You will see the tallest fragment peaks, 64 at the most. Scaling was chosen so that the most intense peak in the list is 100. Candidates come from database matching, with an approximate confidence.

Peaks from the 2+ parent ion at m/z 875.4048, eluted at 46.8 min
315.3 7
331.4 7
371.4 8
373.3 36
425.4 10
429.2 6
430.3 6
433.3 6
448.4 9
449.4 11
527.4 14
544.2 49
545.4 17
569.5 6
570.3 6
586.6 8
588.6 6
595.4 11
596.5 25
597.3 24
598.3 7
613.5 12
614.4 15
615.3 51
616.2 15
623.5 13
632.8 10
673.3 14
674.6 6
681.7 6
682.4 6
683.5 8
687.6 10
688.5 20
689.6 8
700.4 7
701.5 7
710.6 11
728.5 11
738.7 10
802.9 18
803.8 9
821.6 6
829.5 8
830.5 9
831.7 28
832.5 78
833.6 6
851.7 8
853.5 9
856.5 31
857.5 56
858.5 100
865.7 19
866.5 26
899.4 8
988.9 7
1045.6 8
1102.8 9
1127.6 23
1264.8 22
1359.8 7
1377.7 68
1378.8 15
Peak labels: 1377.7 b12, 373.3 y3, 866.5 precursor-H2O++, 1127.6 b10, 688.5 b6-NH3, 1378.8 b12 isotope, 623.5 y5, 632.8 b11++, 689.6 b6-NH3 isotope, 899.4 b8, 1045.6 y9, 1359.8 b12-H2O
Peptide: [Gln->pyro-Glu]-QFEEMGGHIDHIPEK, 0.99
Mods: cyclisation to pyroglutamate on the N-terminus | Monoisotopic mass: 1748.7828 Da | Explained intensity: 22% | Bond coverage: 5 of 14 | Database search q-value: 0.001 | Protein: Uncharacterized protein (BAE27_10475, A0A1E7YLG6) | Observed mass: 1748.795 Da

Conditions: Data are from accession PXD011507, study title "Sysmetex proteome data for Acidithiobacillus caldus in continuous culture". Sample from Acidithiobacillus caldus. Experimental condition: strain: DSM 8584; genome: GCF_000175575.2; setting: axenic continuous culture, 38 °C; medium: Mackintosh basal salt medium with 5 mM potassium tetrathionate, pH 2.0. Proteins were cut into peptides with trypsin. The instrument was LTQ Orbitrap Elite, and the fragmentation method was CID. Fragment m/z values are accurate only to about 0.5.